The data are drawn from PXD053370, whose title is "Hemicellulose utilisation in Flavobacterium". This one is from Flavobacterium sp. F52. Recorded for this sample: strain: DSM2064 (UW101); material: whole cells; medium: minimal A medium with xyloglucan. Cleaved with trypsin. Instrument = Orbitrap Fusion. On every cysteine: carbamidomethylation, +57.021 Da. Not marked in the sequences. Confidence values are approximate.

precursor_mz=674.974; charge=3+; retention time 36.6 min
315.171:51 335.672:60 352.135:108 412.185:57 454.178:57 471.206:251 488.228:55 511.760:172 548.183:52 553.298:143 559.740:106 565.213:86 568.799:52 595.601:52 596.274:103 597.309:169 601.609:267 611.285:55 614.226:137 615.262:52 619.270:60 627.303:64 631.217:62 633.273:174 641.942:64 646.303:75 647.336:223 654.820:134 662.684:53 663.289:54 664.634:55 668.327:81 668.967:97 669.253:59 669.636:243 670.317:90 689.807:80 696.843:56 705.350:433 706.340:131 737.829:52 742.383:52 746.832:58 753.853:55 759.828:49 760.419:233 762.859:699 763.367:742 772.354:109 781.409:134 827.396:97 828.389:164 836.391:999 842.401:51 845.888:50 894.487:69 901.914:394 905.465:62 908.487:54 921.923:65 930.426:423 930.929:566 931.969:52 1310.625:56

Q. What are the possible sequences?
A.
1. YGMFDTN[Deamidated]GNQILDKYDK - 99%

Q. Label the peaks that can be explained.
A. b3 352.135 | y4 553.298 | y9^2+ 568.799 | y10^2+ 597.309 | y15^3+ 601.609 | b5 614.226 | y11-NH3^2+ 646.303 | y11^2+ 654.820 | y5 668.327 | parent-H2O^3+ 668.967 | y12-NH3^2+ 696.843 | y12^2+ 705.350 | y13-H2O^2+ 753.853 | y13^2+ 762.859 | y13^2+ isotope 763.367 | y6 781.409 | y14-H2O^2+ 827.396 | y14^2+ 836.391 | y7 894.487 | y15^2+ 901.914 | y16-NH3^2+ 921.923 | y16^2+ 930.426 | y16^2+ isotope 930.929